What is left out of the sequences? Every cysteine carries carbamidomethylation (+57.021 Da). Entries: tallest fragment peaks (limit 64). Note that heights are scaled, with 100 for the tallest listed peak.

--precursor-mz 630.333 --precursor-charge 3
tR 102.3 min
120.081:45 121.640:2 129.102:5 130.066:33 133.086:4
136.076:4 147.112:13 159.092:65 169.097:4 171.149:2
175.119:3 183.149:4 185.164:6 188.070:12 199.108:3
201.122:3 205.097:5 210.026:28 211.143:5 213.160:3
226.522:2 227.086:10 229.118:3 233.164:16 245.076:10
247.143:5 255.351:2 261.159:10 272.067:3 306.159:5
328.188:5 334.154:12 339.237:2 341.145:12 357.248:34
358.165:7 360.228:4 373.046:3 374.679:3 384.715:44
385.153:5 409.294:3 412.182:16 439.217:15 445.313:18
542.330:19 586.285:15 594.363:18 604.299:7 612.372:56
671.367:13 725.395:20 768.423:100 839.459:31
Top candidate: EDLVFIFWAPENAPLK
Estimated confidence: near certain, 99%
PTMs: none | Chemical formula: C92H133N19O24 | Monoisotopic mass: 1887.9771 Da | Backbone bonds with an ion: 9 of 15 | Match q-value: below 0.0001 | Protein's organism: Mus musculus | Measured neutral mass: 1887.977 Da
Fragment annotation:
imm(F): 120.081
y1-H2O+: 129.102
y1+: 147.112
imm(W): 159.092
internal-AP: 169.097
internal-PL-CO: 183.149
internal-LV-CO: 185.164
internal-DL-CO: 201.122
internal-PL: 211.143
internal-LV: 213.160
internal-DL: 229.118
internal-FI-CO: 233.164
b2+: 245.076
internal-VF: 247.143
internal-FI: 261.159
internal-FW-CO: 306.159
internal-DLV: 328.188
internal-FW: 334.154
y3-H2O+: 339.237
internal-PEN: 341.145
y3+: 357.248
b3+: 358.165
internal-LVF: 360.228
y7++: 384.715
internal-APEN: 412.182
b4-H2O+: 439.217
y5+: 542.330
b5-H2O+: 586.285
b5+: 604.299
y6+: 671.367
y7+: 768.423
y8+: 839.459

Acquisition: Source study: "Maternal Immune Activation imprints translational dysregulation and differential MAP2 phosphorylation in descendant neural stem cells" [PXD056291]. The sample is from Mus musculus. Recorded for this sample: material: neural stem cell line from fetal forebrain. Proteolysis was carried out with trypsin. The peptides were measured on Q Exactive.